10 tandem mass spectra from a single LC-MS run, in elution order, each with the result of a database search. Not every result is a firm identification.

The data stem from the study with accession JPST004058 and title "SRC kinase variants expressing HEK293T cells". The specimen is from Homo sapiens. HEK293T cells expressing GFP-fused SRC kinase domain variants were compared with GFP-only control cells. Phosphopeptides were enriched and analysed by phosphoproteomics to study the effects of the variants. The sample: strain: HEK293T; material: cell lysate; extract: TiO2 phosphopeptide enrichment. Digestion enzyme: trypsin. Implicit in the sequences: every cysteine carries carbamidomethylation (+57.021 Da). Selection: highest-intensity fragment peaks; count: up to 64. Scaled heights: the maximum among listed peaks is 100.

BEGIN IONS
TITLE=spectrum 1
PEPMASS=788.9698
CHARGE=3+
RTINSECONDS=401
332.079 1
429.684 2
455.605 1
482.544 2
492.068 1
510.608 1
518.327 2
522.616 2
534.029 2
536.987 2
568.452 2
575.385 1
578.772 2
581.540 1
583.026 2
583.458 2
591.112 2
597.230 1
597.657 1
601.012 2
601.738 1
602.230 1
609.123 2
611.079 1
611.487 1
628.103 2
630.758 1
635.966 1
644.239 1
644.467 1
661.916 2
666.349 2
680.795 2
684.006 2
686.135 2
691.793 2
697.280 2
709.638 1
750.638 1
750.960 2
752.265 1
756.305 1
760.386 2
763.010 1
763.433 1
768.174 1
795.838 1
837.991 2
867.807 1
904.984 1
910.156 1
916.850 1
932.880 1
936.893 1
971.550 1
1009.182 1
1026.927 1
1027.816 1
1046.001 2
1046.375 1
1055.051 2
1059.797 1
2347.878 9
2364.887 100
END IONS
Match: DCKEEENKSSS(+79.97)EGGDAGNDTR
Reliability: 25%
Other candidates: DCKEEENKSS(+79.97)SEGGDAGNDTR (prob. 10%); DCKEEENKS(+79.97)SSEGGDAGNDTR (prob. 10%); DCKEEENKSSSEGGDAGNDT(+79.97)R (prob. 10%); something else (prob. 45%)
Peak identities (first sequence):
- b5-H2O, 644.239
- y19+++, 697.280
- b12++, 752.265
- parent-H3PO4+++, 756.305
- y17++, 916.850
- parent, 2364.887

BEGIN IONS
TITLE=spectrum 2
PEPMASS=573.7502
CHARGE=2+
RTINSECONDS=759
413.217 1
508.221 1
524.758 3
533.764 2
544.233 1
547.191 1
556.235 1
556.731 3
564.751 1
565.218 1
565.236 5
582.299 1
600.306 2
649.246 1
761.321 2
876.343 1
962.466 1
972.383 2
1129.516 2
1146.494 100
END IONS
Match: NRDLTY(+79.97)ER
Reliability: 99%
Peak identities:
- y7-NH3++, 508.221
- parent-H3PO4++, 524.758
- y3, 547.191
- parent-H2O++, 564.751
- parent-NH3++, 565.236
- b5-H2O, 582.299
- b5, 600.306
- y5, 761.321
- y6, 876.343
- b7, 972.383
- parent, 1146.494

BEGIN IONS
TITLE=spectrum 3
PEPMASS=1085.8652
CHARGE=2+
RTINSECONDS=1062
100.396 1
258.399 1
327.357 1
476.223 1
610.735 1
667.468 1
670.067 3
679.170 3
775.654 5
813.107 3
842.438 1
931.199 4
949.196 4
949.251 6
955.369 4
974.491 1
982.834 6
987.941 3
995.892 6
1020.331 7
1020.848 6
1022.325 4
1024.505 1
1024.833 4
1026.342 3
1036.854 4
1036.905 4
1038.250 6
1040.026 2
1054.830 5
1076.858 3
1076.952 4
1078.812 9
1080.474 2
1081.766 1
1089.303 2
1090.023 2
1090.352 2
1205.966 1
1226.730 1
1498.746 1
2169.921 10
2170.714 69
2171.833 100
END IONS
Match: SWDEEEEDEY(+79.97)DY(+79.97)FVR
Reliability: 60%
Other candidates: something else (prob. 40%)
Peak identities:
- b8, 1020.331
- y6, 1022.325
- parent-H2O++, 1076.858
- parent, 2170.714

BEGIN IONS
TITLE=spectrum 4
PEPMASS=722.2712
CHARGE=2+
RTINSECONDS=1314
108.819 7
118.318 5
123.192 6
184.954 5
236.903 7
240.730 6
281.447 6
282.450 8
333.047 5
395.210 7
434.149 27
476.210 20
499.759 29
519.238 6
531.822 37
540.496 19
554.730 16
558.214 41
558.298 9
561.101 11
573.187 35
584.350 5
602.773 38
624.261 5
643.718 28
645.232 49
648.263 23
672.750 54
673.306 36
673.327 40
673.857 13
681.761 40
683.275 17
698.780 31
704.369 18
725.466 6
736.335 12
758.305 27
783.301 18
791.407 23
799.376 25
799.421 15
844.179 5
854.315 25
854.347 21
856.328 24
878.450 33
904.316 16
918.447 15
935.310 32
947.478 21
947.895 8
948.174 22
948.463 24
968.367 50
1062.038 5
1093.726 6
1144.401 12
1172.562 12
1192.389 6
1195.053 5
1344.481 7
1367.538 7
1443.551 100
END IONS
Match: VGDGM(+15.99)NAYMAY(+79.97)R
Reliability: 50%
Other candidates: VGDGM(+15.99)NAY(+79.97)MAYR (prob. 40%)
Peak identities (first sequence):
- y8++, 558.214
- b6-NH3, 573.187
- y11++, 672.750
- parent-H3PO4++, 673.306
- y5, 783.301
- y6, 854.315
- y7, 968.367
- y11, 1344.481
- parent, 1443.551

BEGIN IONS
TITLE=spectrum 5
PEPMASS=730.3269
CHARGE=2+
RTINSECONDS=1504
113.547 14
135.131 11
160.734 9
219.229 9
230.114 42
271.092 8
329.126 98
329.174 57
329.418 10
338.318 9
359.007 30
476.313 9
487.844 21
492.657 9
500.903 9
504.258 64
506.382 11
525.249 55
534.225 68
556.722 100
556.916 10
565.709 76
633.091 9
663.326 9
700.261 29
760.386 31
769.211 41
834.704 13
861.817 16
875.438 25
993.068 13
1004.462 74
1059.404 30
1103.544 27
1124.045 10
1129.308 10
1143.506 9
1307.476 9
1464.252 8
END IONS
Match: Y(+79.97)IVEDTEQINR
Reliability: 90%
Peak identities:
- a2, 329.126
- b5, 700.261
- y6, 760.386
- y7, 875.438
- y8, 1004.462
- y9, 1103.544

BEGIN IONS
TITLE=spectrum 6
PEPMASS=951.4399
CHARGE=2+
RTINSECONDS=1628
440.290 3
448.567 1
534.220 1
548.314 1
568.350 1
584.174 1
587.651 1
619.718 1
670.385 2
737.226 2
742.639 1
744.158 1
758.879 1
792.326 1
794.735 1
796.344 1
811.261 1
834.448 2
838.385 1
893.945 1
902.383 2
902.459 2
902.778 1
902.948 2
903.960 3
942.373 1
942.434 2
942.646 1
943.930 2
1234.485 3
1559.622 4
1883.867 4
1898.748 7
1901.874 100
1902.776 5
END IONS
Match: NILVQTPESES(+79.97)PQSHR
Reliability: 35%
Other candidates: NILVQTPESESPQS(+79.97)HR (prob. 10%); NILVQTPES(+79.97)ESPQSHR (prob. 10%); something else (prob. 45%)
Peak identities (first sequence):
- b4, 440.290
- b5, 568.350
- parent-H3PO4++, 902.459
- parent-H2O++, 942.434
- parent, 1901.874

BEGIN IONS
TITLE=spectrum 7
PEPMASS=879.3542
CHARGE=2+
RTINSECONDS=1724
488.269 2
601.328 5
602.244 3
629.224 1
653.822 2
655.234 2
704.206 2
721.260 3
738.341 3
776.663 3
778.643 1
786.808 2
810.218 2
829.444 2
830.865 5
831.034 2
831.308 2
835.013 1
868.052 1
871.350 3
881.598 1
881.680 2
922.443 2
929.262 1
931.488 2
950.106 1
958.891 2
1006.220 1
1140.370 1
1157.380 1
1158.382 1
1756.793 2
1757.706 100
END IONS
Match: S(+79.97)KSDSY(+79.97)TLDPDTLR
Reliability: 15%
Other candidates: SKS(+79.97)DSY(+79.97)TLDPDTLR (prob. 10%); S(+79.97)KSDS(+79.97)YTLDPDTLR (prob. 5%); S(+79.97)KS(+79.97)DSYTLDPDTLR (prob. 5%); something else (prob. 65%)
Peak identities (first sequence):
- y5, 601.328
- b6-H2O, 810.218
- y7, 829.444
- b7-H3PO4, 831.308
- b7, 929.262
- b9-NH3, 1140.370
- b9, 1157.380
- b9 13C, 1158.382
- parent, 1757.706

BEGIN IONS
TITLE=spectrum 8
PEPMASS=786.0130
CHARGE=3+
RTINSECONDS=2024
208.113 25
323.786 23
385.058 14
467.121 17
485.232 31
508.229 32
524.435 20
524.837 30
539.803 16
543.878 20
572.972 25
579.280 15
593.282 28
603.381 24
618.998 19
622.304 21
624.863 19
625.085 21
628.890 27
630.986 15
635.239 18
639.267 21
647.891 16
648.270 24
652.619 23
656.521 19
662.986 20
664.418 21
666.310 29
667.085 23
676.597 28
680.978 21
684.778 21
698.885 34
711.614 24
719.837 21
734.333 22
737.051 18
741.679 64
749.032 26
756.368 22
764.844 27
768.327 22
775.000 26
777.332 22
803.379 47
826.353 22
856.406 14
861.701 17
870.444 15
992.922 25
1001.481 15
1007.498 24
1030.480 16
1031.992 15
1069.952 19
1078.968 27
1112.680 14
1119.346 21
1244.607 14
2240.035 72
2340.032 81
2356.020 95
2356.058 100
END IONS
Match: QAPPHIELSNSS(+79.97)PDPMAEAER
Reliability: 30%
Other candidates: QAPPHIELSNS(+79.97)SPDPMAEAER (prob. 15%); QAPPHIELS(+79.97)NSSPDPMAEAER (prob. 15%); something else (prob. 40%)
Peak identities (first sequence):
- y9++, 508.229
- b11-NH3++, 579.280
- b12-H3PO4++, 622.304
- y11++, 635.239
- b7-NH3, 756.368
- b14-H2O++, 768.327
- b14++, 777.332
- y7, 803.379
- y19-H2O++, 1069.952
- y19++, 1078.968
- parent, 2356.020

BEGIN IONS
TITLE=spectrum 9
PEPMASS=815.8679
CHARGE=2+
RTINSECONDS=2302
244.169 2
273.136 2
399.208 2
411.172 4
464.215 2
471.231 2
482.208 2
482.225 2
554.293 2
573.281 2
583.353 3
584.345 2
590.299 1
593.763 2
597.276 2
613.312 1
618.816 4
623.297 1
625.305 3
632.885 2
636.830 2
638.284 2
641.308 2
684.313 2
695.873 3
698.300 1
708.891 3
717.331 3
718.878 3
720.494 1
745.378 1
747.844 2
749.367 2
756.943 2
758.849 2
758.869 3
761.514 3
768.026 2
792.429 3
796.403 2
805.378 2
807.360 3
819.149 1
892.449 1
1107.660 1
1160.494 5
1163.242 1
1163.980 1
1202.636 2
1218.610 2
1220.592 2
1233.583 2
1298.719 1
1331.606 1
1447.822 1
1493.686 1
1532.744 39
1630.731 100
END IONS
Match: HYGITS(+79.97)PISLAS(+79.97)PK
Reliability: 60%
Other candidates: HYGIT(+79.97)SPISLAS(+79.97)PK (prob. 25%); something else (prob. 15%)
Peak identities (first sequence):
- y2, 244.169
- a2, 273.136
- y3, 411.172
- b4, 471.231
- y4, 482.208
- y6-H3PO4, 584.345
- b6-H3PO4, 641.308
- parent-NH3++, 807.360
- y8, 892.449
- y10, 1160.494
- b11, 1220.592
- y13, 1493.686

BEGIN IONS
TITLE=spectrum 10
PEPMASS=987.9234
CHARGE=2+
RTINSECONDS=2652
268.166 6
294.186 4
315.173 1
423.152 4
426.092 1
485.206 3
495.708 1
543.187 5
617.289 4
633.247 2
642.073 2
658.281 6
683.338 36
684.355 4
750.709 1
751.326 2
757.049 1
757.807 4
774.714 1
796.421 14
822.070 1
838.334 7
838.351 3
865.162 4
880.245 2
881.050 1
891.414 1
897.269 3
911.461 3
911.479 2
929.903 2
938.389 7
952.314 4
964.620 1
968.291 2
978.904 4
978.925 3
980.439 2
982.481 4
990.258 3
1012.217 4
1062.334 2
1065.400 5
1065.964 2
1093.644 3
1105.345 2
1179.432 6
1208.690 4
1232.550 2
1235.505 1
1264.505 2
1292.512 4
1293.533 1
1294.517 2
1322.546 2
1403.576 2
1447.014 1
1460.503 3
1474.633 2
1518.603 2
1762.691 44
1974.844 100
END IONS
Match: VISYGDDY(+79.97)ADLPEYFK
Reliability: 95%
Peak identities:
- y2, 294.186
- internal SYGD, 423.152
- internal Y(+79.97)ADL, 543.187
- b6-H2O, 617.289
- y5, 683.338
- y6, 796.421
- y13++, 838.334
- y7, 911.461
- y15++, 938.389
- parent-H2O++, 978.925
- y8, 982.481
- b10, 1179.432
- b11, 1292.512
- y10-H2O, 1322.546
- b13, 1518.603
- y14, 1762.691
- parent, 1974.844